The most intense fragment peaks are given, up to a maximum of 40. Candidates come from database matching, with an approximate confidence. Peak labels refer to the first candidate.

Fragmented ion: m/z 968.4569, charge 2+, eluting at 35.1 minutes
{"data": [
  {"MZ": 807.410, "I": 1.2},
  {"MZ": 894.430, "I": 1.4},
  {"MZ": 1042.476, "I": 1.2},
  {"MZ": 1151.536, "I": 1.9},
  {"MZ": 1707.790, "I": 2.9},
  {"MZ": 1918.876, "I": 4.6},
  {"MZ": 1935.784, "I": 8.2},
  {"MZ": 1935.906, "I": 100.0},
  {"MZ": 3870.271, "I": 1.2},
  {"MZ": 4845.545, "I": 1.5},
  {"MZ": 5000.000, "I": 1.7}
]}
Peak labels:
y6: 807.410
y7: 894.430
y9: 1151.536
y14: 1707.790
b9: 1042.476
prec: 1935.906
Possible identities:
1. IDDAQNKEQSFEDQIR	90%
Modified residues: none
Chemical formula: C80H126N24O32
Share of listed intensity explained: 86%
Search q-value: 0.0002
Precursor neutral mass: 1934.899 Da
Residues whose order the peaks leave open: I1-D2, D3-K7, E8-Q9, F11-R16

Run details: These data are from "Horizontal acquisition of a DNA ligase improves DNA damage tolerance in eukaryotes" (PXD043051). Source species: Adineta vaga. Conditions of this sample: material: whole animal soluble protein extract. The enzyme used for digestion was trypsin. Instrument: timsTOF Pro.